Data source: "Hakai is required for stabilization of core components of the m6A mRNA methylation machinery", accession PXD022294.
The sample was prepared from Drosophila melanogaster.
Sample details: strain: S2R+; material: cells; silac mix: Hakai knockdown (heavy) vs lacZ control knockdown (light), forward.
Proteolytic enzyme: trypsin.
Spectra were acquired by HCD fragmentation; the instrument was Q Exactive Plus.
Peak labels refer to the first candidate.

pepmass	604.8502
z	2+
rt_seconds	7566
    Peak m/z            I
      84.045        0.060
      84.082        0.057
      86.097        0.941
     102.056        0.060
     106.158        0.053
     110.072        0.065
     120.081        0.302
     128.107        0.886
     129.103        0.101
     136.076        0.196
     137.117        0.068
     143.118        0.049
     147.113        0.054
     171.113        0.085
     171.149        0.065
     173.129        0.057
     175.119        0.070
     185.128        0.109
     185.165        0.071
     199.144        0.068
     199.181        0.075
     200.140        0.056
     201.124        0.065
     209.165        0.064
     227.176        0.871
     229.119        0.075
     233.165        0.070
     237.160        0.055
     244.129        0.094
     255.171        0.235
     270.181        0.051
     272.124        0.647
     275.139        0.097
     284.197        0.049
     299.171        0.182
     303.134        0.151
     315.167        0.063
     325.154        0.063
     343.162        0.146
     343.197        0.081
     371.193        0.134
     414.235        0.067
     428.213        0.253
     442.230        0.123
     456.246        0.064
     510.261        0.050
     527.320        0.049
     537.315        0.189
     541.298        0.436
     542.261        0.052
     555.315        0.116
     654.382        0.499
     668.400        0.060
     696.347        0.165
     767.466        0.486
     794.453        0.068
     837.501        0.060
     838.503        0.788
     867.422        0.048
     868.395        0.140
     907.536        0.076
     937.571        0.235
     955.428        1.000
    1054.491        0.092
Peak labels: 185.128 [y1 +R[Label:13C(6)15N(4)]], 299.171 [y2 +N], 428.213 [y3 +E], 541.298 [y4 +L], 654.382 [y5 +L], 767.466 [y6 +L], 838.503 [y7 +A], 937.571 [y8 +V], 272.124 [b3 +GDV], 371.193 [b4 +V], 442.230 [b5 +A], 555.315 [b6 +L], 668.400 [b7 +L], 244.129 [a3], 343.197 [a4], 414.235 [a5], 527.320 [a6], 143.118 [internal-VA-CO], 171.113 [internal-VA], 171.149 [internal-VV-CO], 199.144 [internal-VV], 199.181 [internal-LL-CO], 227.176 [internal-LL], 270.181 [internal-VVA], 284.197 [internal-VAL], 84.045 [Imm-E-H2O], 86.097 [Imm-L/I], 102.056 [Imm-E]
Possible identities:
1. GDVVALLLENR[Label:13C(6)15N(4)] (0.99)
Mods: a heavy SILAC label on R11
Formula: C46[13C]6H91N11[15N]4O17
Calculated mass: 1207.6800 Da
Cleavages seen: 8 of 10
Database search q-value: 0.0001
Taxon: Drosophila melanogaster
Precursor neutral mass: 1207.686 Da